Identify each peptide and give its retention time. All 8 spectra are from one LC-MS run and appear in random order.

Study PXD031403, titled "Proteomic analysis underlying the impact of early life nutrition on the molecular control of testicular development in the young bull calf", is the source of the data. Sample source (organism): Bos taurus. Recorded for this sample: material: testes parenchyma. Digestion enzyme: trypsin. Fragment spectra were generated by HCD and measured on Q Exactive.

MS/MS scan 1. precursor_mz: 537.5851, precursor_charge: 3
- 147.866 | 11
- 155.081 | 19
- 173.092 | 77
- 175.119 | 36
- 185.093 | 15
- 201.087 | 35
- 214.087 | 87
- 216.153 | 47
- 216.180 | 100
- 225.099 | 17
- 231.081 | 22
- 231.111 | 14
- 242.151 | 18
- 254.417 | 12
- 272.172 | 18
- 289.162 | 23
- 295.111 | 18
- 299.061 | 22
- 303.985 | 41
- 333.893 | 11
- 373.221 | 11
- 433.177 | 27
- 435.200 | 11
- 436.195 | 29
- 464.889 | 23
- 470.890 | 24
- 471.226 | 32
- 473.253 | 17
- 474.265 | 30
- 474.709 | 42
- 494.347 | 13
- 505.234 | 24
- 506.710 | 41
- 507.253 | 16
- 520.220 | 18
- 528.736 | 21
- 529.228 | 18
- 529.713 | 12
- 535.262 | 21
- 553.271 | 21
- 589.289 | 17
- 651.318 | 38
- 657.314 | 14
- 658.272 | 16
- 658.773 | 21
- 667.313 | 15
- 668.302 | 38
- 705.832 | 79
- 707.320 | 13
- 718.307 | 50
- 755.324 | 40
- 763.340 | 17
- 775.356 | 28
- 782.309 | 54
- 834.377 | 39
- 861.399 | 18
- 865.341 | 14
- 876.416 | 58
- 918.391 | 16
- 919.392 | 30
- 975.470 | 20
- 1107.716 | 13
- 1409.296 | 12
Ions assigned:
y1 +R	175.12
y2 +P	272.17
y3 +T	373.22
y4 +T	474.27
y5 +D	589.29
y7 +GE	775.36
y8 +T	876.42
y9 +V	975.47
y12²⁺ +SNH	657.31
y13²⁺ +P	705.83
y13³⁺	470.89
b2 +AE	201.09
b7-NH3	718.31
a2	173.09
internal PSNH	436.20
internal PSNHV	535.26
y13³⁺ isotope	471.23
Best hit: AEPSNHVTGEDTTPR (very high)
Recorded at 19.6 min

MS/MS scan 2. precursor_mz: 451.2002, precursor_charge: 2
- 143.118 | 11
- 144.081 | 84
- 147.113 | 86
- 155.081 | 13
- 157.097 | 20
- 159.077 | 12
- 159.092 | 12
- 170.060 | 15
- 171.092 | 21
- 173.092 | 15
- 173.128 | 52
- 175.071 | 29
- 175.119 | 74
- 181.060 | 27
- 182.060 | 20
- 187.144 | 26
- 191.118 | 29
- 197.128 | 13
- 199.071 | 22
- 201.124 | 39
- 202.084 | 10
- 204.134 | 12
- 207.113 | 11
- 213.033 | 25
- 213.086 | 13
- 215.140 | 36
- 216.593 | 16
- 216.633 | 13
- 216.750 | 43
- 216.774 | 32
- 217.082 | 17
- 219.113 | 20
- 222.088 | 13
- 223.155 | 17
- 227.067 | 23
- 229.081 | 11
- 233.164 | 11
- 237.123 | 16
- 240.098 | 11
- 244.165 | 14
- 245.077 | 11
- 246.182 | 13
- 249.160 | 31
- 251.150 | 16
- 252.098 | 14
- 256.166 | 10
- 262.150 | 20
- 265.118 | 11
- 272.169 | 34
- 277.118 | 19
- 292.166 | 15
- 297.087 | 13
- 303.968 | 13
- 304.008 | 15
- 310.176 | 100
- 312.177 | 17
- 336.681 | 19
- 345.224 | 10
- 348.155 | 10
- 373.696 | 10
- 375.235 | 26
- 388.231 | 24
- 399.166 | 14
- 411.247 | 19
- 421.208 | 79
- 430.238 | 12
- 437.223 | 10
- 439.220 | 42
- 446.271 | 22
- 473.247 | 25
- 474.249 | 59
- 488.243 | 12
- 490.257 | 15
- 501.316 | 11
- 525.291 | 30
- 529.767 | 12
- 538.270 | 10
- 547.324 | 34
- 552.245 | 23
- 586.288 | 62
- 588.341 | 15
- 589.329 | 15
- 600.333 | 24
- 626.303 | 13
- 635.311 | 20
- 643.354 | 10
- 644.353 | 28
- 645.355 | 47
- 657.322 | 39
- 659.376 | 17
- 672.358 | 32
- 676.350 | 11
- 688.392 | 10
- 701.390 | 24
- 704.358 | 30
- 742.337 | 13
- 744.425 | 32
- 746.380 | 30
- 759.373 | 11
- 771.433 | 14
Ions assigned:
y1 +K	147.11
y2 +Y	310.18
y3 +E	439.22
y4 +F	586.29
y5 +A	657.32
b2 +ED	245.08
y2-H2O	292.17
y3-H2O	421.21
b2-H2O	227.07
a2	217.08
Best hit: EDAFEYK (very high)
Recorded at 33.0 min

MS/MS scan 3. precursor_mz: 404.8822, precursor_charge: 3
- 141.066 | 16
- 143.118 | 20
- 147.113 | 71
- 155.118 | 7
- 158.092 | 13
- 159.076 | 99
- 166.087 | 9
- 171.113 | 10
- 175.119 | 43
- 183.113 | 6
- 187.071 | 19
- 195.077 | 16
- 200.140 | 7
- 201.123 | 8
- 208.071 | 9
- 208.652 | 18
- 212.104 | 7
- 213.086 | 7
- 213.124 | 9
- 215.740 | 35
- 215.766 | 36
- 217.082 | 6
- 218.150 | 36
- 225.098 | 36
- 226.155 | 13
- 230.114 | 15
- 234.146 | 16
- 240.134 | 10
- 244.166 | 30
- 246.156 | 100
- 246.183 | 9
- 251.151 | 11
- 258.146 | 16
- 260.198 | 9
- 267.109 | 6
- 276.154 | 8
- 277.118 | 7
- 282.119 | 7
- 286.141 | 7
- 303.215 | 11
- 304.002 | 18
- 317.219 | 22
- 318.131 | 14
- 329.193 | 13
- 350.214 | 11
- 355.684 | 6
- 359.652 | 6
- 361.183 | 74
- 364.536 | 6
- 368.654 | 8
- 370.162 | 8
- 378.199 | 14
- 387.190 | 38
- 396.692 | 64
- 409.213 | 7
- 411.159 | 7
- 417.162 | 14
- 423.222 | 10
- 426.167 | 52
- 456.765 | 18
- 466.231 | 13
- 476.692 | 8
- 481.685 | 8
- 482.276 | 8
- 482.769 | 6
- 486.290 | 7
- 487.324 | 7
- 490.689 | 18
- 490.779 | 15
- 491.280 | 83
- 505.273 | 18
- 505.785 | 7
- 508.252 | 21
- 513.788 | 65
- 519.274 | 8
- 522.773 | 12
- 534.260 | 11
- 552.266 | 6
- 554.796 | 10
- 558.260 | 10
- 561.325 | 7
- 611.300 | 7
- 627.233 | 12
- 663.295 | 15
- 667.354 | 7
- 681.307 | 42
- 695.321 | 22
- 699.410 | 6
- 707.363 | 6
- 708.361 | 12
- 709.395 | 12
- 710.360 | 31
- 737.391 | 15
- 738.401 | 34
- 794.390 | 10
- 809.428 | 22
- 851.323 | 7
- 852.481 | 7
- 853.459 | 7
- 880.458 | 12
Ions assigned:
y1 +K	147.11
y2 +A	218.15
y3 +V	317.22
y5 +AV	487.32
y5²⁺	244.17
y7 +PD	699.41
y9²⁺ +GR	456.77
y10²⁺ +N	513.79
b2 +DA	187.07
y2-H2O	200.14
y2-NH3	201.12
y10-NH3²⁺	505.27
a2	159.08
internal DAV	286.14
Best hit: DANGRPDAVVAK (very high)
Recorded at 20.8 min

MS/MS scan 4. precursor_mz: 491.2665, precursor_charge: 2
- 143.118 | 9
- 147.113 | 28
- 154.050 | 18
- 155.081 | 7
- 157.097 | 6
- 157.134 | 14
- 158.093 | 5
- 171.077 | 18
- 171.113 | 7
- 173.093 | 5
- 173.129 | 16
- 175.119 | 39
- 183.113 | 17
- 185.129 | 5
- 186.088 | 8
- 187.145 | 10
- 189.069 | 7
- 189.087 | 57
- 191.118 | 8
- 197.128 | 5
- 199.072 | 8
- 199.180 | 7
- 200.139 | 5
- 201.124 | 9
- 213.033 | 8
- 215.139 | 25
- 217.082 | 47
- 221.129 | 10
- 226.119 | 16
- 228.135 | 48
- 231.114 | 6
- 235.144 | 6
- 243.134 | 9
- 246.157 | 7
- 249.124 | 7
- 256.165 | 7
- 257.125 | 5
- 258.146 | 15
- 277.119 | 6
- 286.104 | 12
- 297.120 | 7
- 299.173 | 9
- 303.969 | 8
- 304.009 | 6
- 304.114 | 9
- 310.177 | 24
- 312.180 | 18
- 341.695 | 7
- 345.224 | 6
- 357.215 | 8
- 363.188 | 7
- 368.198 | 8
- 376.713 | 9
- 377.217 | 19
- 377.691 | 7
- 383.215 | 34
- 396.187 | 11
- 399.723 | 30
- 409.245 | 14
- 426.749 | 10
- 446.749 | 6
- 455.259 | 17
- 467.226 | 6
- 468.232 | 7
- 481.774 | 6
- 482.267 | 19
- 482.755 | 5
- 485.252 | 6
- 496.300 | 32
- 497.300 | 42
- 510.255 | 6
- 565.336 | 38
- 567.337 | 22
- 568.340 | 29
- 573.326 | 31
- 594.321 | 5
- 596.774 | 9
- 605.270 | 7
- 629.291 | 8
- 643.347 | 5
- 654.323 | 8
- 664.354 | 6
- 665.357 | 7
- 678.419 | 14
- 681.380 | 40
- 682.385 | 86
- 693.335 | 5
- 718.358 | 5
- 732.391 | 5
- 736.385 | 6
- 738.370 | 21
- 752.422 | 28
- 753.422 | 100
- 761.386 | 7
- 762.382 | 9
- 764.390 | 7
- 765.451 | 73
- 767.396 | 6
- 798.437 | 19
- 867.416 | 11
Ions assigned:
y1 +K	147.11
y2 +Y	310.18
y3 +V	409.25
y5 +GV	565.34
y6 +L	678.42
y7 +S	765.45
b2 +SE	217.08
b3 +S	304.11
b2-H2O	199.07
b3-H2O	286.10
a2	189.09
parent-H2O²⁺	482.27
parent-NH3²⁺	482.76
internal GVV	256.17
internal SLG	258.15
internal SLGV	357.22
Best hit: SESLGVVYK (very high)
Recorded at 41.7 min

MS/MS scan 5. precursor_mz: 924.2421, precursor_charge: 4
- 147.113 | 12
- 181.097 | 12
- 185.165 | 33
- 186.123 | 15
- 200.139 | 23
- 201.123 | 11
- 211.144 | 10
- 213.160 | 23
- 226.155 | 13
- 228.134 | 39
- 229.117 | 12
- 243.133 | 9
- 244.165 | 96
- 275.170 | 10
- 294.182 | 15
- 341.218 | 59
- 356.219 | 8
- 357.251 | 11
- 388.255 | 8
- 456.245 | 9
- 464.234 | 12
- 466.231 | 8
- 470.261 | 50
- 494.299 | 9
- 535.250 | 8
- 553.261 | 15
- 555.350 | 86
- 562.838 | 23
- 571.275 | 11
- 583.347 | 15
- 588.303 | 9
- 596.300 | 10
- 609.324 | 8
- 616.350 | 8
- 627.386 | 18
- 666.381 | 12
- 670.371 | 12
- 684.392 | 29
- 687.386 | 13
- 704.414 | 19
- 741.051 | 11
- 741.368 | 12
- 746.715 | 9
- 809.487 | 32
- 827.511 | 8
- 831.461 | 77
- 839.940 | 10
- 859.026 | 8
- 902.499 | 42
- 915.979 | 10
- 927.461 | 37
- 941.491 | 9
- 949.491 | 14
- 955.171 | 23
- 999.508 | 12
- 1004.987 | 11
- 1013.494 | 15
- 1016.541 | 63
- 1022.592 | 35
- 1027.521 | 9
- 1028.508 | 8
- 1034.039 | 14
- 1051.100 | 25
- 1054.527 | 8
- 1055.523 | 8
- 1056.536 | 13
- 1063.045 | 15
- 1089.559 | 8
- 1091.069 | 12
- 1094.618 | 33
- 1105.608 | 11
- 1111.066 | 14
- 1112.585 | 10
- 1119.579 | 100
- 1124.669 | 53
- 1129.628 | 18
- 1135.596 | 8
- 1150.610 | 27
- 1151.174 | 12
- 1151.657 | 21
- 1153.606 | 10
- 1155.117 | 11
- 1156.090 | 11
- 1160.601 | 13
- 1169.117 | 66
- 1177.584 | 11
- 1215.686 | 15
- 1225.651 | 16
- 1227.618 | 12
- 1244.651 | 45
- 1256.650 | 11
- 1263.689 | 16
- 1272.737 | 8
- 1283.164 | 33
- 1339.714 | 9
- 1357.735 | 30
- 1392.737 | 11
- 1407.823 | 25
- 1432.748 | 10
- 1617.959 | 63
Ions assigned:
y1 +K	147.11
y2 +P	244.17
y3 +L	357.25
y5 +PT	555.35
y6 +E	684.39
y7 +F	831.46
y8 +A	902.50
y9 +N	1016.54
y10 +L	1129.63
y11 +D	1244.65
y12 +I	1357.74
b2 +LV	213.16
b3 +Q	341.22
b5 +FQ	616.35
b6 +A	687.39
b10	1105.61
b20²⁺	1034.04
b22²⁺ +GG	1091.07
b23²⁺ +G	1119.58
b23³⁺	746.72
b24²⁺ +V	1169.12
b25²⁺ +I	1225.65
b26²⁺ +D	1283.16
b27²⁺ +L	1339.71
b29³⁺ +NA	955.17
y2-H2O	226.16
y6-H2O	666.38
y9-NH3	999.51
y11-NH3	1227.62
y12-H2O²⁺	670.37
b23-NH3²⁺	1111.07
b24-NH3²⁺	1160.60
a2	185.17
internal ID-CO	201.12
internal LP	211.14
internal ID	229.12
internal LE	243.13
internal IDLN	456.25
Best hit: LVQFQAPHLAGPHLGLESGNGGGVIDLNAFEPTLPK (very high)
Apparently also in the isolation window: NLLEISGPETVPLPSVPSISLPSKPAK (3+, m/z 924.19): b2 228.13, b4 470.26, b5 583.35, y6 627.39, y11 1124.67, b11 1153.61, y14 1407.82, y16 1617.96
Recorded at 98.4 min

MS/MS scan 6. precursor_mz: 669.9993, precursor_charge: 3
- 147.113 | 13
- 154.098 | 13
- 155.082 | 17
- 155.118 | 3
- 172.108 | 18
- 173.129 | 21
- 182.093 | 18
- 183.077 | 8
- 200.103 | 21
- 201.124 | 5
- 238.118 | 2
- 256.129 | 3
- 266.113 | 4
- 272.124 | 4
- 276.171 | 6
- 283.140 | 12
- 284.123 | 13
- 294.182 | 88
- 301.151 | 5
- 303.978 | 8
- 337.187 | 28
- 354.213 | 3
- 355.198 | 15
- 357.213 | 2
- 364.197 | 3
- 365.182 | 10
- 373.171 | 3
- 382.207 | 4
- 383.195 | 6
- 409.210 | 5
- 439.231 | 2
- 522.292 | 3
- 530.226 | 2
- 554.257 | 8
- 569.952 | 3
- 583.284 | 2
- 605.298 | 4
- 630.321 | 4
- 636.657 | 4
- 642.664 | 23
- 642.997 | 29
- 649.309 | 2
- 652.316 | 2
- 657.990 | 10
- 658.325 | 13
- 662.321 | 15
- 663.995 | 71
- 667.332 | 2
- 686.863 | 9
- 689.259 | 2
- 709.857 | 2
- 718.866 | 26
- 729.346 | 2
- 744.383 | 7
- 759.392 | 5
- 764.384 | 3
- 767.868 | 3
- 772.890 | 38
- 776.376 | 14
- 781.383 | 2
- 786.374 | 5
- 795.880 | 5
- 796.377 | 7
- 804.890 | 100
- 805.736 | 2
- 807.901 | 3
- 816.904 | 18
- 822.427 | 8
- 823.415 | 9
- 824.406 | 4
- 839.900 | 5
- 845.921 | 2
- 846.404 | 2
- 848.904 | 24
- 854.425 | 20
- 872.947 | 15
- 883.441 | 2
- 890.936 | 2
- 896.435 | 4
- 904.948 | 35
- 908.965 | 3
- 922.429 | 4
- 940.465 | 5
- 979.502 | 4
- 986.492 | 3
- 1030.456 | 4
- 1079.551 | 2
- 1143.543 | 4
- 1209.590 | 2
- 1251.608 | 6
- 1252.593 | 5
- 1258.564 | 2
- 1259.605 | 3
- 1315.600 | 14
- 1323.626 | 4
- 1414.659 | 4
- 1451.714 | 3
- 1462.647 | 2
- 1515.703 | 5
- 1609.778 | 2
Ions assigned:
y1 +K	147.11
y2 +F	294.18
y3 +D	409.21
y4 +L	522.29
y8	979.50
y10 +TE	1209.59
y10²⁺	605.30
y11 +N	1323.63
y11²⁺	662.32
y12²⁺ +I	718.87
y13²⁺ +D	776.38
y14²⁺ +G	804.89
y15²⁺ +V	854.43
y15³⁺	569.95
y16²⁺ +T	904.95
y17²⁺ +A	940.47
b2 +QA	200.10
b3 +T	301.15
y2-H2O	276.17
y11-CH4SO²⁺	630.32
y12-CH4SO²⁺	686.86
y12-H2O²⁺	709.86
y13-CH4SO²⁺	744.38
y13-NH3²⁺	767.87
y14-CH4SO²⁺	772.89
y14-H2O²⁺	795.88
y14-NH3²⁺	796.38
y15-CH4SO²⁺	822.43
y15-NH3²⁺	845.92
y16-CH4SO²⁺	872.95
y16-NH3²⁺	896.44
b2-H2O	182.09
b2-NH3	183.08
b3-H2O	283.14
b3-NH3	284.12
b4-H2O	382.21
b4-NH3	383.20
b5-H2O	439.23
b6-H2O	554.26
b8-H2O	781.38
b16-H2O²⁺	848.90
b17-H2O²⁺	922.43
a2	172.11
parent-H2O³⁺	664.00
internal PG	155.08
internal TV-CO	173.13
internal TV	201.12
internal VGD	272.12
internal TVGD	373.17
internal PGM[Oxidation]LD	530.23
Best hit: QATVGDINTERPGM[Oxidation]LDFK (very high)
Recorded at 58.1 min

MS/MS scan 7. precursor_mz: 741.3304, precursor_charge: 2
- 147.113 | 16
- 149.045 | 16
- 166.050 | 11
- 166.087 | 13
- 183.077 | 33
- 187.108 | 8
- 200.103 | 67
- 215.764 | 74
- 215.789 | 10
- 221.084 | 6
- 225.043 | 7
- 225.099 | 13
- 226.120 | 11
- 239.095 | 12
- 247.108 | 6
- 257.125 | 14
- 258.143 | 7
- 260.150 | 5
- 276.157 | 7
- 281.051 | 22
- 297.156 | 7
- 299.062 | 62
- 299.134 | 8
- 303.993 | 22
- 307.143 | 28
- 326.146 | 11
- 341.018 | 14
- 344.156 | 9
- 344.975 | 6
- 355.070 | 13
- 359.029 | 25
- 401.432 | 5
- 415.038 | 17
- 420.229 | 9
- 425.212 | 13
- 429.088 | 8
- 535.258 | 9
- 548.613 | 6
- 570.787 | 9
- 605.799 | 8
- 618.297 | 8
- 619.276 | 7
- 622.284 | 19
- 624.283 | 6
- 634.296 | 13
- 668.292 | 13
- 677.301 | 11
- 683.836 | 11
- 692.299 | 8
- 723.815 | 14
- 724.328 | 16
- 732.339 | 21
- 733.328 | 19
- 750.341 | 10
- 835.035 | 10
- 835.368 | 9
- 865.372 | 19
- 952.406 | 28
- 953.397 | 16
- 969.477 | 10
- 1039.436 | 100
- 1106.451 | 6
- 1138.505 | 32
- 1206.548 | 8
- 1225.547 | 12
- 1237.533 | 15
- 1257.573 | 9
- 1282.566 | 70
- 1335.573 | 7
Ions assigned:
y1 +K	147.11
y2 +C[Carbamidomethyl]	307.14
y3 +I	420.23
y4 +D	535.26
y5 +S	622.28
y6 +Q	750.34
y7 +D	865.37
y8 +S	952.41
y9 +S	1039.44
y10 +V	1138.51
y11 +S	1225.55
y12 +G	1282.57
b2 +AQ	200.10
b3 +G	257.13
b4 +S	344.16
y6-NH3	733.33
b2-NH3	183.08
b4-H2O	326.15
b5-H2O	425.21
internal SV	187.11
Best hit: AQGSVSSDQSDIC[Carbamidomethyl]K (very high)
Recorded at 21.1 min

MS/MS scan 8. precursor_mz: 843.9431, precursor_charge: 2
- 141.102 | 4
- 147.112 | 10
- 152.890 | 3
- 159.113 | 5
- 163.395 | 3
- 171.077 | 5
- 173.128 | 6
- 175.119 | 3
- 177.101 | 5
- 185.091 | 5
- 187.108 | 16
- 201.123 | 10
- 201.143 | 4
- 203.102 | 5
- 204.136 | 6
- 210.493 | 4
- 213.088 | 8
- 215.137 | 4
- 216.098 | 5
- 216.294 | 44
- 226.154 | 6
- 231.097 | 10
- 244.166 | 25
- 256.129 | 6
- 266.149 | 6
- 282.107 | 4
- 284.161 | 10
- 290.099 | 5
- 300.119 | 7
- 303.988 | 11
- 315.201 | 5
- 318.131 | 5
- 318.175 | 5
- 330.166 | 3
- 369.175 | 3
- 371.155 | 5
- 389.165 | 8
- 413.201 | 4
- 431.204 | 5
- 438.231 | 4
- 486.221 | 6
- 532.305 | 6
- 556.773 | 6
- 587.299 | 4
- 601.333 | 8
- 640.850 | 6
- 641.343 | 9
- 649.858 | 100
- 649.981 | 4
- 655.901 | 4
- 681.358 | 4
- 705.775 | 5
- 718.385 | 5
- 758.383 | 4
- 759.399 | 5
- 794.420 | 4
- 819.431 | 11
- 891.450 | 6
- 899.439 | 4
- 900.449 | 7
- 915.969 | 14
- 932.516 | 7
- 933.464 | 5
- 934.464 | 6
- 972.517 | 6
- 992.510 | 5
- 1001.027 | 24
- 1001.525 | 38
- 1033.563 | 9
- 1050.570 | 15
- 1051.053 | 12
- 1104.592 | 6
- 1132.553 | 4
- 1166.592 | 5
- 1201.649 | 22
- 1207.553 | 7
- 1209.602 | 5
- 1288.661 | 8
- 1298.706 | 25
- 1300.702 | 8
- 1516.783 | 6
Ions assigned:
y1 +K	147.11
y2 +G	204.14
y3 +N	318.18
y5 +TL	532.31
y6 +W	718.39
y7 +T	819.43
y8 +I	932.52
y9 +T	1033.56
y10 +A	1104.59
y11 +P	1201.65
y11²⁺	601.33
y12 +P	1298.71
y12²⁺	649.86
b2 +VS	187.11
b4 +SD	389.17
b5 +P	486.22
y12-H2O²⁺	640.85
y12-NH3²⁺	641.34
b3-H2O	256.13
b4-H2O	371.16
a2	159.11
internal PPA	266.15
internal SDP-H2O	282.11
internal SSD	290.10
internal SDP	300.12
Best hit: VSSDPPATITWTLNGK (very high)
Recorded at 73.6 min